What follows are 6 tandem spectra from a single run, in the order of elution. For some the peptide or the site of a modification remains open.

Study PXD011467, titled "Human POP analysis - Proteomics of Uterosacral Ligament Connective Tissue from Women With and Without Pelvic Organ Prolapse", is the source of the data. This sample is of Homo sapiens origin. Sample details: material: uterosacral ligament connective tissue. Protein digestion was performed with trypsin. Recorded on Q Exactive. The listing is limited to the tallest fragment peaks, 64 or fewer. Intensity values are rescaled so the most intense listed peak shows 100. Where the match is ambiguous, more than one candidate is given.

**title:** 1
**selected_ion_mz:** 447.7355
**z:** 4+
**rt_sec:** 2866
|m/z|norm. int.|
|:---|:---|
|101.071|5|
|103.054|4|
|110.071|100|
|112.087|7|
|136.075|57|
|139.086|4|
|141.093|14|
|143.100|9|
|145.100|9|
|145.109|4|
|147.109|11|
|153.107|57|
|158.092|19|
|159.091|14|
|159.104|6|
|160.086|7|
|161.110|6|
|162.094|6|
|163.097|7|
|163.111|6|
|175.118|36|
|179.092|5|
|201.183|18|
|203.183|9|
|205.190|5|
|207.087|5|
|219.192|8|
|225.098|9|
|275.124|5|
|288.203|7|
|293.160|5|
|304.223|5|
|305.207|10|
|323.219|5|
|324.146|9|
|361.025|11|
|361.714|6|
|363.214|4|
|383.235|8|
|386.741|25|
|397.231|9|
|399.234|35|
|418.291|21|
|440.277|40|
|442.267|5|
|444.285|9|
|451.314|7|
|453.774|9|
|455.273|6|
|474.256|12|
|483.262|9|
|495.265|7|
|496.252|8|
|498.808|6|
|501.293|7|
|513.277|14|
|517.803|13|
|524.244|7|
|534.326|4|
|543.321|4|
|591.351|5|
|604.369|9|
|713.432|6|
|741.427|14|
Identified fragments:
- 175.118: y1
- 288.203: y2
- 399.234: y3
- 513.277: y4
- 524.244: y8^2+
- 418.291: b1
- 604.369: b2
- 741.427: b3
- 483.262: b5^2+
- 158.092: y1-NH3
- 495.265: y4-H2O
- 496.252: y4-NH3
- 474.256: b5-H2O^2+
- 713.432: a3
- 207.087: internal HS-H2O
- 225.098: internal HS
- 275.124: internal HH
- 110.071: immonium H
- 112.087: immonium R-NH3
- 136.075: immonium Y
- 159.091: immonium W
Rank 1: [iTRAQ8plex]-IWHHSFYNE[Dehydrated]LR (confidence 0.90)
Theoretical neutral mass: 1786.9210 Da
Residues whose order the peaks leave open: H4-S5, F6-Y7

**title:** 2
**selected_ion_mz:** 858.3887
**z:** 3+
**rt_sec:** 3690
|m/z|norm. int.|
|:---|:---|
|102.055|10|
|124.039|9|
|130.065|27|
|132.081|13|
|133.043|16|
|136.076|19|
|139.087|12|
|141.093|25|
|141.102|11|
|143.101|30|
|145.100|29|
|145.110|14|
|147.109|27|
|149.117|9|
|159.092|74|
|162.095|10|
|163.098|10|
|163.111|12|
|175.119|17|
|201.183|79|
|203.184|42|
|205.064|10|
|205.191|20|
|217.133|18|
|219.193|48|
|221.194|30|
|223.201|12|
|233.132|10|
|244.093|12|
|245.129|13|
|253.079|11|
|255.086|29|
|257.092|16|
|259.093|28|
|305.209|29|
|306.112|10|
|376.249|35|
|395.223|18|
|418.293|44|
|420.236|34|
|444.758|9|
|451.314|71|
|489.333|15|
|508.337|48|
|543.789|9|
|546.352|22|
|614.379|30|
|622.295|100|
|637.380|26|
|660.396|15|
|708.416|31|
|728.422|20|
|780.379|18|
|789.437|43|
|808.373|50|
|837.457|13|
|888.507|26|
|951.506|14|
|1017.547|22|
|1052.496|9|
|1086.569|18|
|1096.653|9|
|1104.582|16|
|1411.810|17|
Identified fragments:
- 451.314: y1
- 614.379: y2
- 728.422: y3
- 420.236: b1
- 622.295: b3
- 808.373: b4
- 1052.496: b6
- 780.379: a4
- 102.055: immonium E
- 133.043: immonium C(cam)
- 136.076: immonium Y
- 159.092: immonium W
- 305.209: cleaved tag
Rank 1: [iTRAQ8plex]-DSDWPFC[Carbamidomethyl]SDEDWNYK[iTRAQ8plex] picked at isotope +1 (confidence 0.99)
Theoretical neutral mass: 2571.1474 Da
From protein: Fibrinogen alpha chain (FGA, P02671)
Residues whose order the peaks leave open: S2-D3, P5-F6, C7-W12

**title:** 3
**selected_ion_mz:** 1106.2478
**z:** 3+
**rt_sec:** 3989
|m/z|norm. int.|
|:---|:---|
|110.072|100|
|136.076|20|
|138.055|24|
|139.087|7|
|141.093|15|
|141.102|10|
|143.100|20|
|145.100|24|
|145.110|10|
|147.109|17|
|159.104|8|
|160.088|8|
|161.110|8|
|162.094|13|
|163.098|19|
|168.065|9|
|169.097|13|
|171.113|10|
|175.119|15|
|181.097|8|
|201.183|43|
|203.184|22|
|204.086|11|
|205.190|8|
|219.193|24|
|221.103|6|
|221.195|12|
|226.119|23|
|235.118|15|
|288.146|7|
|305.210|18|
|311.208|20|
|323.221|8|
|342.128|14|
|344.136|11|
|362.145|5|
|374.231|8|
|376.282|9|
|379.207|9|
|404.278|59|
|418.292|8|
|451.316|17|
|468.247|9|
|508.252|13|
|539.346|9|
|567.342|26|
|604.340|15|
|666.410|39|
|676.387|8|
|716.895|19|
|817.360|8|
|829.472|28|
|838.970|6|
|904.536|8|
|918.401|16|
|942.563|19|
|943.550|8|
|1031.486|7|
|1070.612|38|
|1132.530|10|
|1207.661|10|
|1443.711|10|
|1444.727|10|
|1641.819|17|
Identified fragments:
- 175.119: y1
- 379.207: y3
- 508.252: y4
- 817.360: y7
- 918.401: y8
- 1031.486: y9
- 1132.530: y10
- 1443.711: y13
- 1641.819: y15
- 404.278: b1
- 567.342: b2
- 666.410: b3
- 829.472: b4
- 942.563: b5
- 1070.612: b6
- 1207.661: b7
- 604.340: b7^2+
- 716.895: b10^2+
- 376.282: a1
- 539.346: a2
- 141.102: internal PA-CO
- 169.097: internal PA
- 171.113: internal GI
- 226.119: internal PAG
- 235.118: internal HP
- 110.072: immonium H
- 136.076: immonium Y
- 305.210: cleaved tag
- 1444.727: y13 isotope
Rank 1: [iTRAQ8plex]-VYVYLQHPAGIEPTPTLTLTGHDEFGR picked at isotope +1 (confidence 0.99)
Theoretical neutral mass: 3314.7242 Da
From protein: Integrin alpha-5 (ITGA5, P08648)
Residues whose order the peaks leave open: P8-G10, I11-E12, P13-T14, P15-L17, G21-D23, F25-G26

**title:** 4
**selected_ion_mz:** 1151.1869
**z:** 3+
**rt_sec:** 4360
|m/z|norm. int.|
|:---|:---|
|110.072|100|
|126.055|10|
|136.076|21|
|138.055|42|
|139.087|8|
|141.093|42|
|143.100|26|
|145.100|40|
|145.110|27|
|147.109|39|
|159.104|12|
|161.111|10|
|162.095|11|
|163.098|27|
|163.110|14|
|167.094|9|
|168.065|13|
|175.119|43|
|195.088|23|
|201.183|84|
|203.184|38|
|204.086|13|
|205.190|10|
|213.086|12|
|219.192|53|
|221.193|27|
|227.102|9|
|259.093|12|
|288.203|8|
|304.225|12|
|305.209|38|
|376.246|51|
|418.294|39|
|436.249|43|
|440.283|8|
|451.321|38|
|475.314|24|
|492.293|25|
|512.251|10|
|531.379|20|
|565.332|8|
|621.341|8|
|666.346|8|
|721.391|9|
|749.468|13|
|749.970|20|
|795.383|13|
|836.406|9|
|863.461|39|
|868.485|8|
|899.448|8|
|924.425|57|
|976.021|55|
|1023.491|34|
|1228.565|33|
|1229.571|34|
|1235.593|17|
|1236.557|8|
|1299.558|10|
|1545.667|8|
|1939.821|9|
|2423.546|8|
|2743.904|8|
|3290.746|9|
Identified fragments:
- 175.119: y1
- 492.293: y4
- 621.341: y5
- 1228.565: y10
- 1545.667: y13
- 1939.821: y17
- 436.249: b1
- 666.346: b3
- 795.383: b4
- 924.425: b5
- 1023.491: b6
- 1299.558: b8
- 110.072: immonium H
- 136.076: immonium Y
- 305.209: cleaved tag
- 1229.571: y10 isotope
Rank 1: [iTRAQ8plex]-MTEEEVEM[Oxidation]LVAGHEDSN[Deamidated]GC[Carbamidomethyl]INYEAFVR picked at isotope +1 (confidence 0.85)
Theoretical neutral mass: 3449.5368 Da
From protein: Myosin light polypeptide 6 (MYL6, P60660)
Residues whose order the peaks leave open: T2-E3, E7-M8, L9-V10, A11-E14, D15-N17, G18-Y22, A24-V26

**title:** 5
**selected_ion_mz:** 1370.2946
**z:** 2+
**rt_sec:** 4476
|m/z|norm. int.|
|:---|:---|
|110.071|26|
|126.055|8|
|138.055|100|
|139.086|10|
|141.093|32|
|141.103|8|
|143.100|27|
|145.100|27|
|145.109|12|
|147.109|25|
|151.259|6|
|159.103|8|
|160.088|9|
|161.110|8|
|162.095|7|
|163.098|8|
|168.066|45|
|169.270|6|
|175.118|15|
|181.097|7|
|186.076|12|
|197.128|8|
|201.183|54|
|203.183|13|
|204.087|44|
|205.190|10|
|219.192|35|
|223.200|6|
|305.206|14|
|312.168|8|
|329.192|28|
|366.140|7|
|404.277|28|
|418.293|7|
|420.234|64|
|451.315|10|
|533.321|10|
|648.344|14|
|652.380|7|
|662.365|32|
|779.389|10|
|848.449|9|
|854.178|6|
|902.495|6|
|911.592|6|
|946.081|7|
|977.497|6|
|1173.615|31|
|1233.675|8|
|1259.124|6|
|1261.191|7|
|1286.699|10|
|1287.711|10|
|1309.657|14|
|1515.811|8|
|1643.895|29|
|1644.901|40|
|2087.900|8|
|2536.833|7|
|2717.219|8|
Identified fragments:
- 175.118: y1
- 329.192: y3
- 848.449: y8
- 977.497: y9
- 1173.615: y11
- 1286.699: y12
- 1643.895: y15
- 420.234: b1
- 533.321: b2
- 662.365: b3
- 312.168: y3-NH3
- 1287.711: y12 isotope
- 1644.901: y15 isotope
Rank 1: [iTRAQ8plex]-DLEK[iTRAQ8plex]PFLLPVEAVYSVPGR picked at isotope +2 (confidence 0.99)
Theoretical neutral mass: 2736.5676 Da
From protein: Elongation factor Tu, mitochondrial (TUFM, P49411)
Residues whose order the peaks leave open: P5-L7, P9-V10, A12-V16, P17-G18

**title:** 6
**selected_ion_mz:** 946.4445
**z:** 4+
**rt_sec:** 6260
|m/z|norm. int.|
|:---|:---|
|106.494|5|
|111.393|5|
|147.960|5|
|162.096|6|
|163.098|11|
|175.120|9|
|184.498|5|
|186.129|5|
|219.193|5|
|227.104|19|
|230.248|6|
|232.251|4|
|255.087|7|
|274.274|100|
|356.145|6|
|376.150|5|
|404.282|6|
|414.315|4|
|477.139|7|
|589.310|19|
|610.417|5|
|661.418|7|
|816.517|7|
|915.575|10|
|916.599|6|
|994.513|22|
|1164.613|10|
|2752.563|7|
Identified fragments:
- 175.120: y1
- 589.310: y5
- 404.282: b1
- 661.418: b4
- 994.513: b7
- 1164.613: b9
- 356.145: internal PEE
Rank 1: [iTRAQ8plex]-VSGISMDVAVPEETGQDPALEVEQC[Carbamidomethyl]SC[Carbamidomethyl]PPGYR picked at isotope +1 (confidence 0.55)